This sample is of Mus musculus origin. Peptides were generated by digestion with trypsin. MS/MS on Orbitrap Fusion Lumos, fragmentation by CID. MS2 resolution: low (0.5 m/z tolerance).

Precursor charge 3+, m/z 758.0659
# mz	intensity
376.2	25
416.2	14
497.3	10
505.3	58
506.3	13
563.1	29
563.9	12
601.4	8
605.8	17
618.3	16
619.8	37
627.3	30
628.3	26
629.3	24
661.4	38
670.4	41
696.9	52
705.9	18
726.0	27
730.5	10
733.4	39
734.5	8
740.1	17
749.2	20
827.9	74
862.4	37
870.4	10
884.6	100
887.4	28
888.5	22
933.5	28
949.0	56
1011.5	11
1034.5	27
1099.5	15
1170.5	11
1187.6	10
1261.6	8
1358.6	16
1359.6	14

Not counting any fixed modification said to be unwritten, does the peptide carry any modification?
Yes, the peptide bears a TMT 6/10/11-plex tag on the N-terminus and a TMT 6/10/11-plex tag on K17.

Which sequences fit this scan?
(tmt)-HQDQSSVGGLTAEDIEK(tmt) - confident

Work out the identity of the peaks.
- 376.2: y1
- 505.3: y2
- 563.1: b9^2
- 601.4: y3-17
- 618.3: y3
- 619.8: b10^2
- 661.4: b11-18^2
- 670.4: b11^2
- 696.9: b12-18^2
- 705.9: b12^2
- 733.4: y4
- 734.5: y4 iso1
- 827.9: b14^2
- 862.4: y5
- 884.6: b15^2
- 933.5: y6
- 949.0: b16^2
- 1011.5: b7
- 1034.5: y7
- 1187.6: y9-17
- 1261.6: y10